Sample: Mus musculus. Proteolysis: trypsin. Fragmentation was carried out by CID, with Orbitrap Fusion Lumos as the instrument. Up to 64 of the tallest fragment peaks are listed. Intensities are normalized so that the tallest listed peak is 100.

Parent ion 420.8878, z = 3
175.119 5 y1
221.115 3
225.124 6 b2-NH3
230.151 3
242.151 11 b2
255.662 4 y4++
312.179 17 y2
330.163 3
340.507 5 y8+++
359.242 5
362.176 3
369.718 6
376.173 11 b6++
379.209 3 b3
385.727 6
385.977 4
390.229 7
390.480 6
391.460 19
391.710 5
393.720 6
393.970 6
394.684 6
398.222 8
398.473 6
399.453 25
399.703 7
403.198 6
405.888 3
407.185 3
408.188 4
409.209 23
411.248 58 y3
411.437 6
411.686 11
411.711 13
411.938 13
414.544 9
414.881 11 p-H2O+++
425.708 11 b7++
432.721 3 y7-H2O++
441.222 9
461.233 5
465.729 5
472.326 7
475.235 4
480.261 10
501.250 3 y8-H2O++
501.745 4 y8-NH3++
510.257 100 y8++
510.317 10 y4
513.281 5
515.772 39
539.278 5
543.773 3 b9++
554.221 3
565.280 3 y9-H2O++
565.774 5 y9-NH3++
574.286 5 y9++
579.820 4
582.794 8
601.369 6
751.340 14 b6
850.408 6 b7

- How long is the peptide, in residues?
  10 residues.

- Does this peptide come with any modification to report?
  No modification to report.

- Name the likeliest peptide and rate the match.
  LQHENEVVHR - almost certain, 99%